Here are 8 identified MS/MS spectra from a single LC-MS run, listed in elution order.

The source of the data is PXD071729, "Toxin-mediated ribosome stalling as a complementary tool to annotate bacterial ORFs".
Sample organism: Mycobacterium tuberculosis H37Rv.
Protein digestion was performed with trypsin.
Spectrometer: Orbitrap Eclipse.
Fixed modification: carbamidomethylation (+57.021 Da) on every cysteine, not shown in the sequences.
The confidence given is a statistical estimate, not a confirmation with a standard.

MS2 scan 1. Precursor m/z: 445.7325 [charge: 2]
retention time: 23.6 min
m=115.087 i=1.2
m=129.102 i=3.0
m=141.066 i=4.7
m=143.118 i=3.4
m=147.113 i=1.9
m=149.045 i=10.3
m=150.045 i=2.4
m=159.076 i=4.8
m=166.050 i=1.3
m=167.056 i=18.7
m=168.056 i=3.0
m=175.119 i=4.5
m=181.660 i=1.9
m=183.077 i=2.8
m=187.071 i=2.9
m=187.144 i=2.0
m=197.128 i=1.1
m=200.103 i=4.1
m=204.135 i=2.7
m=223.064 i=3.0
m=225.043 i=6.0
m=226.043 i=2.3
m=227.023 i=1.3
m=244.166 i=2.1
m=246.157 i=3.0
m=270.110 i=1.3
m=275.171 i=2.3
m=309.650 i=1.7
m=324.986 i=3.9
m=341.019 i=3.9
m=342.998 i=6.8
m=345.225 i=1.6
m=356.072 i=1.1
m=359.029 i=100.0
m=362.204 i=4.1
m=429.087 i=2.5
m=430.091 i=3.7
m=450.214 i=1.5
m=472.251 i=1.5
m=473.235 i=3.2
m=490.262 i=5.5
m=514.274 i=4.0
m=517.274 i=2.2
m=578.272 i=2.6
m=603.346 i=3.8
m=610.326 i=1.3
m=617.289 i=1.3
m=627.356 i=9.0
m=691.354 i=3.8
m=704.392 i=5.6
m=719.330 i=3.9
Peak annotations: 147.113 (y1 +K), 204.135 (y2 +G), 275.171 (y3 +A), 362.204 (y4 +S), 490.262 (y5 +Q), 603.346 (y6 +L), 704.392 (y7 +T), 187.071 (b2 +GE), 129.102 (y1-H2O), 472.251 (y5-H2O), 473.235 (y5-NH3), 270.110 (b3-H2O), 159.076 (a2)
Ranking:
#1 GETLQSAGK (0.90)
Formula: C36H63N11O15; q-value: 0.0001

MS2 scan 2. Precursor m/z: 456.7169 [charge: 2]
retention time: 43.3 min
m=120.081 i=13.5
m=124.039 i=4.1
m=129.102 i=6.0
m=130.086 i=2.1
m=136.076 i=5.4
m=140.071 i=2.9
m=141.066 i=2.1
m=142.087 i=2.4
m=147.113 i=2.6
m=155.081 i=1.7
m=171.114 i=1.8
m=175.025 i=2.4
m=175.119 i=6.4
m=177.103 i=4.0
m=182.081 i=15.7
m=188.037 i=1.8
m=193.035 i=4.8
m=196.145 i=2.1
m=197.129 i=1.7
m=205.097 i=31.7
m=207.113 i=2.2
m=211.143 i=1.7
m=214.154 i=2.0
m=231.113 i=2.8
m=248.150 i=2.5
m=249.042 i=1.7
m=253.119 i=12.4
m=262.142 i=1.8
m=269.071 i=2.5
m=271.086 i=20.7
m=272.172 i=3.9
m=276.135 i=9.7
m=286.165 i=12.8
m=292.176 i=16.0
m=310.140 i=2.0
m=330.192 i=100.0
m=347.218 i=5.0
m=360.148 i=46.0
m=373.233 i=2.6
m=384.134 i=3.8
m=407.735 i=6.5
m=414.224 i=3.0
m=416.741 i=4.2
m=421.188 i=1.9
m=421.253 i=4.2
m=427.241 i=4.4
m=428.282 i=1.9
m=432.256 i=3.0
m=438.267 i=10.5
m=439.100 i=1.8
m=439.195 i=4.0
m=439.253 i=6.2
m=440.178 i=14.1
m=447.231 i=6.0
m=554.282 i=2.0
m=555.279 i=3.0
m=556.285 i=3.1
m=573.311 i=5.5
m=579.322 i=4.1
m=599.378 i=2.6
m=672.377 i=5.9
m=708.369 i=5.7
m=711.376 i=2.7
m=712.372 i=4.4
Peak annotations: 175.119 (y1 +R), 432.256 (y4 +TVG), 579.322 (y5 +F), 708.369 (y6 +E), 141.066 (b2-CH4SO), 120.081 (Imm-F)
Ranking:
#1 GM(ox)EFTVGR (0.90)
Formula: C38H61N11O13S; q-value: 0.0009

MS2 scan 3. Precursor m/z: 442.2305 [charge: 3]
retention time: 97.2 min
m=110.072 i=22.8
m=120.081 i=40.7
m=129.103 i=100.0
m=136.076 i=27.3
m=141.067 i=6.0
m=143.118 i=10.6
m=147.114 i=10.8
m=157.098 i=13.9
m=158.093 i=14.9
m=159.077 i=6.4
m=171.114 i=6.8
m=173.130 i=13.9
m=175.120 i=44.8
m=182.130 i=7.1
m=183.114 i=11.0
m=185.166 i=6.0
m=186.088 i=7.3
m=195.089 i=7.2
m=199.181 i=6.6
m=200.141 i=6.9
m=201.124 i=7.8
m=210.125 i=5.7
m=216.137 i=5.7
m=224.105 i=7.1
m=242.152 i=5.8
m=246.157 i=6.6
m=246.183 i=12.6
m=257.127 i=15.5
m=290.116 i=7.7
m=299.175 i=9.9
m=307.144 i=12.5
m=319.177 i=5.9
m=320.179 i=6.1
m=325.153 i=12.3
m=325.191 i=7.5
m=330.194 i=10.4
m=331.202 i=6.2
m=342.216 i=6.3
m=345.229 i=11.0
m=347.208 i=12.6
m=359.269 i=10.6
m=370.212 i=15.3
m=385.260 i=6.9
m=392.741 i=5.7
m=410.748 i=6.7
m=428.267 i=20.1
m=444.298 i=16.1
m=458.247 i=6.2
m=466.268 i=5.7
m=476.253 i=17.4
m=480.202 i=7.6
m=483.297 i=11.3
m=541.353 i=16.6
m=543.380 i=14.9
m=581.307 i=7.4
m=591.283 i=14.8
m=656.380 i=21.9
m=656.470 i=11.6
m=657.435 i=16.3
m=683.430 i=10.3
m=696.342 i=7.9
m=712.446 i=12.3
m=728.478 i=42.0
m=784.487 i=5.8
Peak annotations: 175.120 (y1 +R), 246.157 (y2 +A), 347.208 (y3 +T), 476.253 (y4 +E), 591.283 (y5 +D), 216.137 (b2 +SK), 158.093 (y1-NH3), 458.247 (y4-H2O), 136.076 (Imm-Y)
Ranking:
#1 SKLIEYDETAR (0.99)
Formula: C57H93N15O21; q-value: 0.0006

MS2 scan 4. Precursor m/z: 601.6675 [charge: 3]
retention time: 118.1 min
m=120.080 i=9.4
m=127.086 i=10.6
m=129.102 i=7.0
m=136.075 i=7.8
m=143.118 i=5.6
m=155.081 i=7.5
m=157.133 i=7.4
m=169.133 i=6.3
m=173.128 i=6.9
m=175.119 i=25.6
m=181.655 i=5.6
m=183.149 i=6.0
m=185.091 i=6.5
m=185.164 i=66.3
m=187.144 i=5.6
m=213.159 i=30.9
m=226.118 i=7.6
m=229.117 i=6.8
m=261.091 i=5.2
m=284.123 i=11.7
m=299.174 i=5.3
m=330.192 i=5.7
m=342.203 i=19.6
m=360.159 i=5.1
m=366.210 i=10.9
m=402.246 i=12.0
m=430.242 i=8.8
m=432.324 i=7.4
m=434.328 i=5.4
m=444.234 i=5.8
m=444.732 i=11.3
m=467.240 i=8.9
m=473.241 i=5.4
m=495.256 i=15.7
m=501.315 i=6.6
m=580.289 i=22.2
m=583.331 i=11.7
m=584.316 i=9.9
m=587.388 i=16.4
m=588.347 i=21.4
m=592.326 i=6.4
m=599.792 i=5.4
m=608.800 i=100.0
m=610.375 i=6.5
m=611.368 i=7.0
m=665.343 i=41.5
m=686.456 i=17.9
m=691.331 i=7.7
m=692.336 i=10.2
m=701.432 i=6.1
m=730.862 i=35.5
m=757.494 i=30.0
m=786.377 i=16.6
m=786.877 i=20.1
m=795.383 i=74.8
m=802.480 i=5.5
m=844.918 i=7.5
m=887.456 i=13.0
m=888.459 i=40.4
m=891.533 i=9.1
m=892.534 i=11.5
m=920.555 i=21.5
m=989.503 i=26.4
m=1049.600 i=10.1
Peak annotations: 175.119 (y1 +R), 402.246 (y4 +GGL), 501.315 (y5 +V), 588.347 (y6 +S), 701.432 (y7 +L), 802.480 (y8 +T), 155.081 (b2-H2O), 226.118 (b3-H2O)
Ranking:
#1 ATADLIIDTSTLSVGGLR (0.90)
Formula: C77H135N21O28; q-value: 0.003

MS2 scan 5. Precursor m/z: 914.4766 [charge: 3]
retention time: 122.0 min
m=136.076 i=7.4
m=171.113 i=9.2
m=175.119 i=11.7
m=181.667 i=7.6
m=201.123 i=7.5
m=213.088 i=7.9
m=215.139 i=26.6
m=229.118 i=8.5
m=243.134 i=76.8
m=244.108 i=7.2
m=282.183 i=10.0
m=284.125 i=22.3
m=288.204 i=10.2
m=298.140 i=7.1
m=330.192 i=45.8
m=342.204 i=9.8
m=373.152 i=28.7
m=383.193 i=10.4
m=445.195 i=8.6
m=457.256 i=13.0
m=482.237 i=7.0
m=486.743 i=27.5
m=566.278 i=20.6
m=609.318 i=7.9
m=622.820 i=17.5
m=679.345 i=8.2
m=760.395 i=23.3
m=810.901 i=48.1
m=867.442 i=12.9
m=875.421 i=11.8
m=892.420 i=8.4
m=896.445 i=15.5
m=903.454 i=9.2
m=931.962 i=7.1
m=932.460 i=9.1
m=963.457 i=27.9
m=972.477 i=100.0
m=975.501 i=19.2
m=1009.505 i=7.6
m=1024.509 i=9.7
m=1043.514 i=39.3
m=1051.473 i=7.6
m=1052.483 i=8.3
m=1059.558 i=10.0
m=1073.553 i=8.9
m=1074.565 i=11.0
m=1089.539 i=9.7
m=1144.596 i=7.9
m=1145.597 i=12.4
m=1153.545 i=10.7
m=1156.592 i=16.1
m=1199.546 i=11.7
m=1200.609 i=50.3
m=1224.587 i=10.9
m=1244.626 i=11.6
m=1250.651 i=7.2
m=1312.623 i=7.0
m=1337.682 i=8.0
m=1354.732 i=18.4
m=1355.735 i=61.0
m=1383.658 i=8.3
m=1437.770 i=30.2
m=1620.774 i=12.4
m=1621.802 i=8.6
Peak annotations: 175.119 (y1 +R), 760.395 (y7), 875.421 (y8 +D), 972.477 (y9 +P), 486.743 (y9 2+), 1043.514 (y10 +A), 1156.592 (y11 +L), 1437.770 (y14 +PAL), 1200.609 (y24 2+), 243.134 (b2 +LE), 342.204 (b3 +V), 215.139 (a2), 282.183 (internal PAL), 284.125 (internal PAD), 383.193 (internal VPAD)
Ranking:
#1 LEVPADVEGVSHAPALLAPDTENAAVR (0.90)
Formula: C119H193N33O41; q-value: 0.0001
Likely interfering peptide: WGEVPIAVAAVTNDDLR, 2+, precursor 913.48. Ions: 244.108 (b2), 288.204 (y2), 373.152 (b3), 903.454 (y8), 1073.553 (y10), 1144.596 (y11), 1354.732 (y13)

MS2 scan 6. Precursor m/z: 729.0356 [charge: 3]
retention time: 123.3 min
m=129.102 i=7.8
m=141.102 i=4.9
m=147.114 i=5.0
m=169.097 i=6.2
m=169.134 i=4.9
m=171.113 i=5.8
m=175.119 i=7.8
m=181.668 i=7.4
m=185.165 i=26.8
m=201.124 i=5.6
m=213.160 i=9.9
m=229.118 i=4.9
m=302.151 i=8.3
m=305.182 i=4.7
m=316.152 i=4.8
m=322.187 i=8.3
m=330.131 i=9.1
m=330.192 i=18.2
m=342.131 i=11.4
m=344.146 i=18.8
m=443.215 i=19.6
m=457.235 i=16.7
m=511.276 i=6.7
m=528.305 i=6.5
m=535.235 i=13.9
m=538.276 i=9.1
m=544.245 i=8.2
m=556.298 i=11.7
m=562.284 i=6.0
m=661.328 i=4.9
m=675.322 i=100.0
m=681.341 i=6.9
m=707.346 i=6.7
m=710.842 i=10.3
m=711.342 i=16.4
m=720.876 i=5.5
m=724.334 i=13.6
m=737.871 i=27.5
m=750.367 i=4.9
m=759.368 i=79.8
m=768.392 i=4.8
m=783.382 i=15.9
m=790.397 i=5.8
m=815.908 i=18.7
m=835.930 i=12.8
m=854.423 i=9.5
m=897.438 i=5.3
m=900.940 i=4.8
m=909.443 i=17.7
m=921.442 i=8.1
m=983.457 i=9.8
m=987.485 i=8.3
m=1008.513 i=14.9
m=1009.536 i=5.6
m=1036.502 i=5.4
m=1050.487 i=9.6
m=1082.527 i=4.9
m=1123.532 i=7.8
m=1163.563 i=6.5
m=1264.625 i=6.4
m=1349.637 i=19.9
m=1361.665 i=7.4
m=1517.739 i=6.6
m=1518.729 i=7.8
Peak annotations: 147.114 (y1 +K), 305.182 (y3 +SA), 707.346 (y7), 900.940 (y19 2+), 1036.502 (y22 2+ +GTL), 171.113 (b2 +LG), 129.102 (y1-H2O), 201.124 (y2-NH3), 1361.665 (b15-H2O), 681.341 (b15-H2O 2+)
Ranking:
#1 LGTLTNATHADAAAAVEAAMSAK (0.90)
Formula: C91H153N27O33S; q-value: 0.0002
Likely interfering peptide: IVDDLLPAPEDVGKGESEFR, 3+, precursor 729.37. Ions: 175.119 (y1), 213.160 (b2), 322.187 (y2), 443.215 (b4), 556.298 (b5), 724.334 (y6), 909.443 (y8), 1008.513 (y9), 1349.637 (y12), 1517.739 (y14)

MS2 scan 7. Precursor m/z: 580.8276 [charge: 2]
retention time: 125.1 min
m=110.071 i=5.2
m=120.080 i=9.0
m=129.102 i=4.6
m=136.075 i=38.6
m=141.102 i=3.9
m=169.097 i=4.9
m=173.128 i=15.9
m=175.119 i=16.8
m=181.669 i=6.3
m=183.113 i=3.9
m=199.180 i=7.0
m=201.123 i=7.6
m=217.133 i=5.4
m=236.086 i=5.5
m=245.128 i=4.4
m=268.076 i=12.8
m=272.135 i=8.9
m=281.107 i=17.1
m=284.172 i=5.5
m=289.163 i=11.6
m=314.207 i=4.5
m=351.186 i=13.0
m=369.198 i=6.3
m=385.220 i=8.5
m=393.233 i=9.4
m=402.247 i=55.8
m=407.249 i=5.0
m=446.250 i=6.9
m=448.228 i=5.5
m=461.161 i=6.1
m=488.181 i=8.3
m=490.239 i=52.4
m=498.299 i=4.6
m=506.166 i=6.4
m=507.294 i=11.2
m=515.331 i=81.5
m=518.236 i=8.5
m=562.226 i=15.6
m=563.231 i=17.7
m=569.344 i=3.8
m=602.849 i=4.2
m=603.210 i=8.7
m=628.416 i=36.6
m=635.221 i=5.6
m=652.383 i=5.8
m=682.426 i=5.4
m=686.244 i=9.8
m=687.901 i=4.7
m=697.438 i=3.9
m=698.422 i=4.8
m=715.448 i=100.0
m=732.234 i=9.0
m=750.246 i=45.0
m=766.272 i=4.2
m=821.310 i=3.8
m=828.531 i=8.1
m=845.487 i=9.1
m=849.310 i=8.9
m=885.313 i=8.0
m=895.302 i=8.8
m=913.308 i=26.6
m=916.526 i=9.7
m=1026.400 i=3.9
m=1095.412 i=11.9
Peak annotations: 284.172 (y2 +HK), 569.344 (y5 +LTA), 682.426 (y6 +L), 845.487 (y7 +Y), 916.526 (y8 +A), 507.294 (y9 2+ +P), 245.128 (b2 +FP), 129.102 (y1-H2O), 217.133 (a2), 110.071 (Imm-H), 120.080 (Imm-F), 136.075 (Imm-Y)
Ranking:
#1 FPAYLLTAHK (0.90)
Formula: C57H85N13O13; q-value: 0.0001
Likely interfering peptide: M(ox)PCTEDYLSLILNR, 3+, precursor 580.95. Ions: 175.119 (y1), 289.163 (y2), 402.247 (y3), 515.331 (y4), 628.416 (y5), 635.221 (b5), 715.448 (y6), 750.246 (b6), 828.531 (y7), 913.308 (b7)

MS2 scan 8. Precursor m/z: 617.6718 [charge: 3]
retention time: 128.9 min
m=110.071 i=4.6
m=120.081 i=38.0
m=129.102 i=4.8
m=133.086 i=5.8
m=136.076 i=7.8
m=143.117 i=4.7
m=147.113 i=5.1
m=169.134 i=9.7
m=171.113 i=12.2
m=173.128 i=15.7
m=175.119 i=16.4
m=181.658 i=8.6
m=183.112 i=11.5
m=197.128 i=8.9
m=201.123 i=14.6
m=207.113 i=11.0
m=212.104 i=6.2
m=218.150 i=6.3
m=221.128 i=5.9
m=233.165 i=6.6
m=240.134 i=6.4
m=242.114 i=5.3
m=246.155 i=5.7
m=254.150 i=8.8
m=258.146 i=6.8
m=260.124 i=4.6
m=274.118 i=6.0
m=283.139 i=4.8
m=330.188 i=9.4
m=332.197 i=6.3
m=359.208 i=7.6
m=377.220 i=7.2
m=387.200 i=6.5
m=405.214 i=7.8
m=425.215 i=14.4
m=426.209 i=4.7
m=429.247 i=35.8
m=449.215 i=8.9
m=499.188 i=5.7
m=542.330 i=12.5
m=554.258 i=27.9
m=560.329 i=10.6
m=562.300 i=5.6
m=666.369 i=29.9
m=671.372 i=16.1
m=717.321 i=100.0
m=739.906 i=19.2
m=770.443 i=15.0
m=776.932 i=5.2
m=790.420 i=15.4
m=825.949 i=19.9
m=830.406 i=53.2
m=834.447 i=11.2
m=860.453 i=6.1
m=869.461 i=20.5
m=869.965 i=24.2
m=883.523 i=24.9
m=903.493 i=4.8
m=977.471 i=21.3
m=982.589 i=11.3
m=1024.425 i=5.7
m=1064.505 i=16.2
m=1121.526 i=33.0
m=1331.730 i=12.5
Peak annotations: 147.113 (y1 +K), 218.150 (y2 +A), 332.197 (y3 +N), 429.247 (y4 +P), 542.330 (y5 +L), 671.372 (y6 +E), 770.443 (y7 +V), 883.523 (y8 +L), 982.589 (y9 +V), 560.329 (y10 2+ +H), 1331.730 (y12 +PD), 666.369 (y12 2+), 739.906 (y13 2+ +F), 790.420 (y14 2+ +T), 825.949 (y15 2+ +A), 869.461 (y16 2+ +S), 201.123 (b2 +LS), 129.102 (y1-H2O), 860.453 (y16-H2O 2+), 183.112 (b2-H2O), 254.150 (b3-H2O), 426.209 (b8-H2O 2+), 173.128 (a2), 212.104 (internal PN), 242.114 (internal SAT-H2O), 260.124 (internal SAT), 283.139 (internal PNA), 449.215 (internal PDHV), 562.300 (internal PDHVL), 110.071 (Imm-H), 120.081 (Imm-F), 869.965 (y16 2+ isotope)
Ranking:
#1 LSATFPDHVLVELPNAK (0.99)
Formula: C85H135N21O25; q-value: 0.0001